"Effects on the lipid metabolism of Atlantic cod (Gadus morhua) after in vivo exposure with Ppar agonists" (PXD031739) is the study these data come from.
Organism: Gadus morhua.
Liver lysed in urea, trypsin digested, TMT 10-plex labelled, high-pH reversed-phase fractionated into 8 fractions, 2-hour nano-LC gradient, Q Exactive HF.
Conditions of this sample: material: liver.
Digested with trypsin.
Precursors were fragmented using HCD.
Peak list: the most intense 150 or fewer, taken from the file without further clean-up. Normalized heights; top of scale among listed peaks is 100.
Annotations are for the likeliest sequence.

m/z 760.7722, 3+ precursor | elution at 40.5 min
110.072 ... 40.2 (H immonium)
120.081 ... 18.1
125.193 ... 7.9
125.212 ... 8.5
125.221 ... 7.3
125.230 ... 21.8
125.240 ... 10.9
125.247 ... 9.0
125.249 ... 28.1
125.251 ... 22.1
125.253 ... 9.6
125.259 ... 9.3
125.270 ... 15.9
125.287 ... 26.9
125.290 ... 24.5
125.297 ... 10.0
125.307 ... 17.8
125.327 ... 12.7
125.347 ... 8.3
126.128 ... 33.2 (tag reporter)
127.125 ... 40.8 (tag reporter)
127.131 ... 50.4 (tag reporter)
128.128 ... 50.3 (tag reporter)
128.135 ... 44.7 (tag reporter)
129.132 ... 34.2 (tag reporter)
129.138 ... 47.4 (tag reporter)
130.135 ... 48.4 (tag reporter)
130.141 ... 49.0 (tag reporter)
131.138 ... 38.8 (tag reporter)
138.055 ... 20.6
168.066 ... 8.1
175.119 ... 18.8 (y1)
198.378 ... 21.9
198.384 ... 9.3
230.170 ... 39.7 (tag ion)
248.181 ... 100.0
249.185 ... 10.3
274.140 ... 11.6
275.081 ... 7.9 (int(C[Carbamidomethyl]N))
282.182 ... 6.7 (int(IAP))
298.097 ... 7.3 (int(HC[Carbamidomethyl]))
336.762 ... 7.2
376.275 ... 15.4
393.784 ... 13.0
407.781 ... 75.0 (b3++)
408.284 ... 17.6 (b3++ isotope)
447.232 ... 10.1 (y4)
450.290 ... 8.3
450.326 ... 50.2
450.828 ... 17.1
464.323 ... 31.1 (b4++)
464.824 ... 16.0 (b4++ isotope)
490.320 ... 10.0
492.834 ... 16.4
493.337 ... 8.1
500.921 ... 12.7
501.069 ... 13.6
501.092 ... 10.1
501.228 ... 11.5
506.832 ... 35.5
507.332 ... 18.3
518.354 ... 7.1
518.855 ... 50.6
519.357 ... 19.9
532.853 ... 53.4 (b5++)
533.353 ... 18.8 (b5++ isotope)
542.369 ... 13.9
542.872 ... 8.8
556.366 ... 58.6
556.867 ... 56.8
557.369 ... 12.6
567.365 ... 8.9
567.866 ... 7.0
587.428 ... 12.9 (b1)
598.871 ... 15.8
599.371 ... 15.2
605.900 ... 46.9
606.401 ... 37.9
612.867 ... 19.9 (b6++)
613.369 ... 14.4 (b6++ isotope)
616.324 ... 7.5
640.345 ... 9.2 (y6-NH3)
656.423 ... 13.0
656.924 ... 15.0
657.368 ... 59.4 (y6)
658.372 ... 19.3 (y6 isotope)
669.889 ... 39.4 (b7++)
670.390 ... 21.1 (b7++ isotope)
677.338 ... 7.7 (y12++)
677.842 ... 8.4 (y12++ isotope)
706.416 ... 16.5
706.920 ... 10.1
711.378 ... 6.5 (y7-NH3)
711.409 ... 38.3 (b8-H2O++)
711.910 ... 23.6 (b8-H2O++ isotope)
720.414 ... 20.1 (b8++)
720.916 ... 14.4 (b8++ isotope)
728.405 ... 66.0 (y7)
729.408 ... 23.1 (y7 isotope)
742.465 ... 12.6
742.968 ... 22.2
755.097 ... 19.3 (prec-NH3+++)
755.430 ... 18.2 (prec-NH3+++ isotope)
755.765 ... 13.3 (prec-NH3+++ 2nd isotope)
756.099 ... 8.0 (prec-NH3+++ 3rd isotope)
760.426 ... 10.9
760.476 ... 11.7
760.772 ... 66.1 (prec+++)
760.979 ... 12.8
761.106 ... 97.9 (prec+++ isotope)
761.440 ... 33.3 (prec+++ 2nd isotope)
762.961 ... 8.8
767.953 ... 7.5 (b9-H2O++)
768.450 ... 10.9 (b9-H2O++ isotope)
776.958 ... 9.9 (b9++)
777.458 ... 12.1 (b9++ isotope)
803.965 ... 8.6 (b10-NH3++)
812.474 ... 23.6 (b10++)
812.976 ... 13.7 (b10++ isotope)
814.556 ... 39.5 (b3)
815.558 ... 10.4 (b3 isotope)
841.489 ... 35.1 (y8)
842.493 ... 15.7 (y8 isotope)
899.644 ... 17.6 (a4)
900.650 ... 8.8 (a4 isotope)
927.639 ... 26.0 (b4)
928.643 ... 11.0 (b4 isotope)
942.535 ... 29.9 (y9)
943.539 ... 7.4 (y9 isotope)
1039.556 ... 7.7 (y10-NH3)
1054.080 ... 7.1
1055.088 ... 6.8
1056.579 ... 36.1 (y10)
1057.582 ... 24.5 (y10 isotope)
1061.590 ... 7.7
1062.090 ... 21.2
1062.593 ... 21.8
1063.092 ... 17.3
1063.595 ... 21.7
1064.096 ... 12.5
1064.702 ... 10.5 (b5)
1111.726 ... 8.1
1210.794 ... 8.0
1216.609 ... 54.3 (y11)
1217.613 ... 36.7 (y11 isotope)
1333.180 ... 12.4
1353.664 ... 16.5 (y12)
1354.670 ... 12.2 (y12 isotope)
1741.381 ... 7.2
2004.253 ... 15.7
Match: [TMT6plex]-K[TMT6plex]LNIHC[Carbamidomethyl]NTIAPIANSR
Assignment confidence: secure, 99%
Also possible: n/a
Modified residues: a TMT 6/10/11-plex tag on the N-terminus, a TMT 6/10/11-plex tag on K1 and carbamidomethylation on C6; Chemical formula: C93[13C]8H172N28[15N]2O27S; Mass error: +0.4 ppm; Organism: Gadus morhua; Precursor neutral mass: 2279.295 Da